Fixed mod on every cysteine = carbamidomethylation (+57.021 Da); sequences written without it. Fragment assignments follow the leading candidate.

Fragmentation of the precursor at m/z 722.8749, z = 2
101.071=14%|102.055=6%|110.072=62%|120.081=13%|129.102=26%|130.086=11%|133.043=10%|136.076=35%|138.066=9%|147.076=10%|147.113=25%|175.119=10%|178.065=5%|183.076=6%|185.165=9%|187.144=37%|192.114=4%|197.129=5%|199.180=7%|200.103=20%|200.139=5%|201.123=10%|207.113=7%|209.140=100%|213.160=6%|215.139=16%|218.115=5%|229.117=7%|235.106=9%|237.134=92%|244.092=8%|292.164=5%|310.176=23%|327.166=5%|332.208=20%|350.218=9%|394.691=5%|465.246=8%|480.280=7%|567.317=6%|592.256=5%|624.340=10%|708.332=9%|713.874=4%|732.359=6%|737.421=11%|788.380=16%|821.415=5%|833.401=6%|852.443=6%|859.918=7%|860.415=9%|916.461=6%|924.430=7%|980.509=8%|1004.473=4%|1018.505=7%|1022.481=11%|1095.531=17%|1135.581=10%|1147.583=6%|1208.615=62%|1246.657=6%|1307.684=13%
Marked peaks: 147.113 = y1 +K | 310.176 = y2 +Y | 480.280 = y4 +GI | 567.317 = y5 +S | 624.340 = y6 +G | 737.421 = y7 +L | 852.443 = y8 +D | 980.509 = y9 +Q | 1095.531 = y10 +D | 1208.615 = y11 +L | 1307.684 = y12 +V | 237.134 = b2 +HV | 350.218 = b3 +L | 465.246 = b4 +D | 708.332 = b6 +QD | 821.415 = b7 +L | 1022.481 = b10 +GSG | 1135.581 = b11 +I | 129.102 = y1-H2O | 130.086 = y1-NH3 | 292.164 = y2-H2O | 332.208 = b3-H2O | 1004.473 = b10-H2O | 209.140 = a2 | 713.874 = p-H2O++ | 185.165 = internal VL-CO | 201.123 = internal LD-CO | 213.160 = internal VL | 229.117 = internal LD | 244.092 = internal DQ | 101.071 = imm(Q) | 110.072 = imm(H) | 136.076 = imm(Y)
Proposed peptides:
1) HVLDQDLGSGIYK (99%)
Mods: none | Elemental formula: C64H101N17O21 | Calculated mass: 1443.7358 Da | Intensity explained: 70% | Protein: Kinase, NEK (GL50803_0015953, A8BGN5) | Protein's organism: Giardia intestinalis | Neutral mass: 1443.735 Da

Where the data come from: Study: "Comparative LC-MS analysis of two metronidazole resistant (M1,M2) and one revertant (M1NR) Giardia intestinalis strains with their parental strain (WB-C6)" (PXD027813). Species of origin: Giardia lamblia ATCC 50803. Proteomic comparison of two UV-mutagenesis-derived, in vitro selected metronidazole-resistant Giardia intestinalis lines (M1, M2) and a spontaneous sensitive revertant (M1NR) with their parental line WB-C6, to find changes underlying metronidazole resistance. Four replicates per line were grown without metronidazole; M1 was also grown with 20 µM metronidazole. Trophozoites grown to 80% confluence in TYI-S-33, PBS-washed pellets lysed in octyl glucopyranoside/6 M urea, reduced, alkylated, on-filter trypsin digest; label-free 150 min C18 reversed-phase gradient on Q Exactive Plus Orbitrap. Experimental condition: material: trophozoite cells; medium: TYI-S-33; strain: WB-C6; genotype: parental, metronidazole sensitive. The proteins underwent trypsin digestion. Acquisition details: instrument Q Exactive Plus, fragmentation HCD.